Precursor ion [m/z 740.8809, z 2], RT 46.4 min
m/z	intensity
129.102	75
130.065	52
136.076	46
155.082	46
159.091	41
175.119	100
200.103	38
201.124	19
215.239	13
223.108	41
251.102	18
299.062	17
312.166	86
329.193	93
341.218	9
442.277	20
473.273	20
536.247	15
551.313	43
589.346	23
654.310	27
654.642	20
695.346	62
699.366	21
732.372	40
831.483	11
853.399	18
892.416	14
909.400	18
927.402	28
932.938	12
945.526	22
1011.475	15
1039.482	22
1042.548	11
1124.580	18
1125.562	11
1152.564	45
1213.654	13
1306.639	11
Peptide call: SYERNELFLPGR 0.99
Modified residues: none; Molecular formula: C66H101N19O20; Calculated mass: 1479.7470 Da; Cleavages seen: 8 of 11; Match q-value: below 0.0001; Organism: Mus musculus; Precursor neutral mass: 1479.747 Da; Order taken from the database: S1-Y2, E6-L7, P10-G11
Labelled peaks:
129.102	75	?
130.065	52	?
136.076	46	imm Y
155.082	46	int PG
159.091	41	?
175.119	100	y1
200.103	38	?
201.124	19	?
215.239	13	?
223.108	41	a2
251.102	18	b2
299.062	17	?
312.166	86	y3-NH3
329.193	93	y3
341.218	9	?
442.277	20	y4
473.273	20	?
536.247	15	b4
551.313	43	y9++
589.346	23	y5
654.310	27	?
654.642	20	?
695.346	62	?
699.366	21	?
732.372	40	p-NH3++
831.483	11	y7
853.399	18	?
892.416	14	b7
909.400	18	?
927.402	28	?
932.938	12	?
945.526	22	y8
1011.475	15	?
1039.482	22	b8
1042.548	11	?
1124.580	18	a9
1125.562	11	?
1152.564	45	b9
1213.654	13	?
1306.639	11	b11

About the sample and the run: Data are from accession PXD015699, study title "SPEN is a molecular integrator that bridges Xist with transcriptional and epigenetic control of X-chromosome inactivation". The sample derives from Mus musculus. Sample conditions: material: nuclear extract; extract: GFP-trap immunoprecipitate. Digestion protease: trypsin. Instrument and fragmentation method: Q Exactive HF-X, HCD.